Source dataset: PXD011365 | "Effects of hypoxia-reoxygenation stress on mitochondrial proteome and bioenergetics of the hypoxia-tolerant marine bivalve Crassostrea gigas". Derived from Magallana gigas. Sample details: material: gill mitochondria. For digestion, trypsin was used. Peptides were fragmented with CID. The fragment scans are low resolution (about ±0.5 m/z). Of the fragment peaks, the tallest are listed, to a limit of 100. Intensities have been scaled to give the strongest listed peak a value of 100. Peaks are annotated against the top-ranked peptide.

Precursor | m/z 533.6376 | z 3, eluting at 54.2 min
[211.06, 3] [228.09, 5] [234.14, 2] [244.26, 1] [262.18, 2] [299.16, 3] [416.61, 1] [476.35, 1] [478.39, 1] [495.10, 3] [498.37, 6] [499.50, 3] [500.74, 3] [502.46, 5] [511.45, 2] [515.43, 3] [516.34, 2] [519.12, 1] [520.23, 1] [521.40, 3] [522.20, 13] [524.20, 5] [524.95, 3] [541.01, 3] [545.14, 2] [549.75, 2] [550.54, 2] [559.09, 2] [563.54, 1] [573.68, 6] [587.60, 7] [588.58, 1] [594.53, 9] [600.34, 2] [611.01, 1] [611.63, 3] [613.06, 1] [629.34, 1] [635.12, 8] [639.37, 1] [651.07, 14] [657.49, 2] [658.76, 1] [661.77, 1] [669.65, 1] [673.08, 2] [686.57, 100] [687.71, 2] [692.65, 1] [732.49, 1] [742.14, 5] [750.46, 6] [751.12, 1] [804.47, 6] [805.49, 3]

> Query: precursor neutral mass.
The value is 1597.891 Da, the product of (m/z − 1.00728) and 3.

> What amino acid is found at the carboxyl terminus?
The residue is lysine (K).

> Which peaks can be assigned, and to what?
686.57 is y13(2+); 651.07 is y12(2+); 594.53 is y11(2+); 228.09 is b2; 299.16 is b3; 211.06 is b2-17

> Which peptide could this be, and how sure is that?
VQALVQEVFGRAPGK (prob. 99%)

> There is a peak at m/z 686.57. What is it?
That's y13(2+) at m/z 686.57, in other words the last 13 residues (ALVQEVFGRAPGK), charge 2+.

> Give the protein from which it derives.
Stress-70 protein, mitochondrial (CGI_10016162, K1P9D0), residues 411 to 425; number of other genes with the same peptide: 6.

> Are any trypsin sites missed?
Yes: after R11 (1 in all).

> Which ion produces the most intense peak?
The peak at m/z 686.57 is the ion y13(2+), which here means the last 13 residues (ALVQEVFGRAPGK), charge 2+.